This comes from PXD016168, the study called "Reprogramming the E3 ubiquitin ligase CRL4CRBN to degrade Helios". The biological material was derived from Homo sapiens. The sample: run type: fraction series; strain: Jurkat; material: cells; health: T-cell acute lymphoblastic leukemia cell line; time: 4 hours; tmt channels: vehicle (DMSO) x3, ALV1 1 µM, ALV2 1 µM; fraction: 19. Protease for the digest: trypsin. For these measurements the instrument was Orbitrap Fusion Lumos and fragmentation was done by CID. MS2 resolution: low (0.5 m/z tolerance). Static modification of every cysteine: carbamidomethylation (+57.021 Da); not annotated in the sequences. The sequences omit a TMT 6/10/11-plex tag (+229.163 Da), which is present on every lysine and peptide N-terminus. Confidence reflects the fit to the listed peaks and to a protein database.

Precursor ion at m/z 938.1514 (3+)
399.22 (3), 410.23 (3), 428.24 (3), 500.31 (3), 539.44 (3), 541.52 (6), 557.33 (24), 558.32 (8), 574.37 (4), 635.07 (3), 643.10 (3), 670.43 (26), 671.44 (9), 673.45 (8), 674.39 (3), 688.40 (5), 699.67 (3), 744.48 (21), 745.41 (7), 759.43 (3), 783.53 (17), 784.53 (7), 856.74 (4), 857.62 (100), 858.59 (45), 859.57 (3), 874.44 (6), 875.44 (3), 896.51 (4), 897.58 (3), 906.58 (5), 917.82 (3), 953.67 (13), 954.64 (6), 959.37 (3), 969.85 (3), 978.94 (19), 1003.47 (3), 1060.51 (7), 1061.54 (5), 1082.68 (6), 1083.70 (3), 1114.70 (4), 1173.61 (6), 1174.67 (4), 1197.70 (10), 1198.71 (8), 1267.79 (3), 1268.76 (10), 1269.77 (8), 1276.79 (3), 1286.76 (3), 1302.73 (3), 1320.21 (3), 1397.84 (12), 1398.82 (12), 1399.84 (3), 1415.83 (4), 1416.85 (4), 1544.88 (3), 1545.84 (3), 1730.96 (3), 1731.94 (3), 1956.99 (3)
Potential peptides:
- QSEVALPCTSIEADEGLIIGTHSR (prob. 0.99)
Modified residues: only the fixed ones
Elemental formula: C116[13C]4H199N32[15N]O42S
Error: +1.7 ppm
Explained intensity: 81%
Bonds covered: 18 of 23
Fragment assignments: 399.22 (y3); 428.24 (b2-NH3); 500.31 (y4); 539.44 (y5-H2O); 557.33 (y5); 558.32 (y5 iso1); 574.37 (b3); 635.07 (y12^2); 670.43 (y6); 671.44 (y6 iso1); 673.45 (b4); 674.39 (b4 iso1); 699.67 (y13^2); 744.48 (b5); 745.41 (b5 iso1); 783.53 (y7); 784.53 (y7 iso1); 857.62 (b6); 858.59 (b6 iso1); 896.51 (y8); 897.58 (y8 iso1); 953.67 (y9); 954.64 (b7); 978.94 (y18^2); 1082.68 (y10); 1083.70 (y10 iso1); 1114.70 (b8); 1197.70 (y11); 1268.76 (y12); 1269.77 (y12 iso1); 1302.73 (b10); 1397.84 (y13 or b11-H2O); 1398.82 (b11-NH3); 1399.84 (b11-NH3 iso1); 1415.83 (b11); 1544.88 (b12); 1545.84 (b12 iso1); 1730.96 (b14); 1731.94 (b14 iso1)